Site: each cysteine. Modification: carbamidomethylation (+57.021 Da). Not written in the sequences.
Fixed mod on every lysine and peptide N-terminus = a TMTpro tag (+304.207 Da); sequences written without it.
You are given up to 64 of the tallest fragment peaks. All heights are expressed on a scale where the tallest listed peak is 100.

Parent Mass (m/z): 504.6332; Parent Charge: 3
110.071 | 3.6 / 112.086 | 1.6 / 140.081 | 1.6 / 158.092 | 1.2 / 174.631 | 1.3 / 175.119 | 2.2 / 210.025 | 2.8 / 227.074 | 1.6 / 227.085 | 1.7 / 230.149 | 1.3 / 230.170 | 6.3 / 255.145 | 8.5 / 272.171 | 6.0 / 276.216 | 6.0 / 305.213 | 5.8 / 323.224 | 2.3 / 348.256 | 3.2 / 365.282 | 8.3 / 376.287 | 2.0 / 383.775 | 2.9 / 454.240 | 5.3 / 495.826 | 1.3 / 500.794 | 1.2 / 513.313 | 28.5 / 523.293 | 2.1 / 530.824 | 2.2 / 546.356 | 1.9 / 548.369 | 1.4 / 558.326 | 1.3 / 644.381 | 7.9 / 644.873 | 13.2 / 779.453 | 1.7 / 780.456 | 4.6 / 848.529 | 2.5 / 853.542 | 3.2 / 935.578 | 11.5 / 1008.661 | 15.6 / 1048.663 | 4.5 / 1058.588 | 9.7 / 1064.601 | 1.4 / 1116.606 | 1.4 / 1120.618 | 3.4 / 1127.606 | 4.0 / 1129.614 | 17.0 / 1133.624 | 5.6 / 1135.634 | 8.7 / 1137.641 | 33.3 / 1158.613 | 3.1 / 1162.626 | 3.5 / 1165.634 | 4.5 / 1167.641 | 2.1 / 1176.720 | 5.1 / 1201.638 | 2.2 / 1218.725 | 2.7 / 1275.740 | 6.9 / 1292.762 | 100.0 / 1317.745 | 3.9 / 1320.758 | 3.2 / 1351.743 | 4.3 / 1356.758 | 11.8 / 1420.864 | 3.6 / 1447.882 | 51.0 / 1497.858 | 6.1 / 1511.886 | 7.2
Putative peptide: M(ox)KDLQPR (good)
PTMs: oxidation on M1; Precursor error: -0.6 ppm; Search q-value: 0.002; Order not shown by the fragments: K2-D3, L4-Q5
Assignments: 112.086 = imm(R-NH3); 158.092 = y1-NH3; 175.119 = y1; 255.145 = y2-NH3; 272.171 = y2; 305.213 = whole tag; 513.313 = y4; 530.824 = y6++; 935.578 = b3-CH4SO; 1048.663 = b4-CH4SO; 1176.720 = b5-CH4SO; 1320.758 = b6-NH3; 1511.886 = prec

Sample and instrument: Digestion was done with trypsin. Analysis was carried out on Orbitrap Exploris 480. Fragment peaks have been charge-reduced to 1+ wherever their charge could be determined.